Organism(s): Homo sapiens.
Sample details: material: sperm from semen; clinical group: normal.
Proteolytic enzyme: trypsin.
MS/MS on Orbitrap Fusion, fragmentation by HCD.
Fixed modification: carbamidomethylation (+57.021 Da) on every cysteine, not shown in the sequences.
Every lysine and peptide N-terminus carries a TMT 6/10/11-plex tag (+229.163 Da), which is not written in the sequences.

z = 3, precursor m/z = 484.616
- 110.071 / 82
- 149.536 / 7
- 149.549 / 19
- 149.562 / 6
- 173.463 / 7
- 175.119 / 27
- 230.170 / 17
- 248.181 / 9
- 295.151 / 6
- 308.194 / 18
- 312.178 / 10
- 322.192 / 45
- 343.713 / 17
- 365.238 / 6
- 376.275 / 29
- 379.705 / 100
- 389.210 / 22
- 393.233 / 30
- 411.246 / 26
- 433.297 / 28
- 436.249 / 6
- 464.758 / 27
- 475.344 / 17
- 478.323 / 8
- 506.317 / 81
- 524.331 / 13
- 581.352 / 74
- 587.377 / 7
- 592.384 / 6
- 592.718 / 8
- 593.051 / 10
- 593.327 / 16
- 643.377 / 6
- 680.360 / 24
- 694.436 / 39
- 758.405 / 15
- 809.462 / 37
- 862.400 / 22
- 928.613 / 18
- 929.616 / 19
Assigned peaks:
175.12,y1 +R
312.18,y2 +H
411.25,y3 +V
524.33,y4 +I
581.35,y5 +G
694.44,y6 +L
809.46,y7 +D
393.23,b1 +Y
506.32,b2 +L
643.38,b3 +H
322.19,b3^2
758.41,b4 +D
379.71,b4^2
436.25,b5^2 +L
464.76,b6^2 +G
295.15,y2-17
365.24,a1
478.32,a2
110.07,imm H
230.17,whole tag
Best match: YLHDLGIVHR
Conf.: confident, 99%
Modified residues: only the fixed ones; Formula: C64[13C]4H107N18[15N]O16; Calculated monoisotopic mass: 1450.8248 Da; Matched intensity: 68%; Backbone bonds with an ion: 9 of 9; Taxon: Homo sapiens; Residues whose order the peaks leave open: none